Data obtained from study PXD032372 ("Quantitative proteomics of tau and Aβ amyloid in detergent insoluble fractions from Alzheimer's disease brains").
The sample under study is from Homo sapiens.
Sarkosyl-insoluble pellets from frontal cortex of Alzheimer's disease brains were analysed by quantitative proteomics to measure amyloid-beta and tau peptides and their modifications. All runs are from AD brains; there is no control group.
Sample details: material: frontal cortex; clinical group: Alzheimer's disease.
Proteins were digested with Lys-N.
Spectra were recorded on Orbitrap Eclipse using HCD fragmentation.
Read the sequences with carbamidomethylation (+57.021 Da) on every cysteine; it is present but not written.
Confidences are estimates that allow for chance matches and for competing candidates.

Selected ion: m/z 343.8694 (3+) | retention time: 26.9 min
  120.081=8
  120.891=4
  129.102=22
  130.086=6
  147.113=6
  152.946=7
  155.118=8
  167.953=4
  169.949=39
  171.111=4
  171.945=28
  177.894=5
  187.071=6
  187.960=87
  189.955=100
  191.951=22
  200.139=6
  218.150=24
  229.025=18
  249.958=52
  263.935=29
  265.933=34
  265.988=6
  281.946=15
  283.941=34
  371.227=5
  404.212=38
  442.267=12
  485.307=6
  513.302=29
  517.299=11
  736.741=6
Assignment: KLEAALGEAK [0.99]
Elemental formula: C45H80N12O15
Calculated monoisotopic mass: 1028.5866 Da
Mass error: -0.2 ppm
Explained intensity: 24%
Cleavages seen: 6 of 9
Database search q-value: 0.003
Source protein: Prelamin-A/C (LMNA, P02545)
Species: Homo sapiens
Stretches of unproven order: K1-E3, G7-E8
Marked peaks:
| m/z | ion |
|---|---|
| 129.102 | y1-H2O |
| 130.086 | y1-NH3 |
| 147.113 | y1 |
| 200.139 | y2-H2O |
| 218.150 | y2 |
| 371.227 | b3 |
| 404.212 | y4 |
| 442.267 | b4 |
| 485.307 | a5 |
| 513.302 | b5 |
| 517.299 | y5 |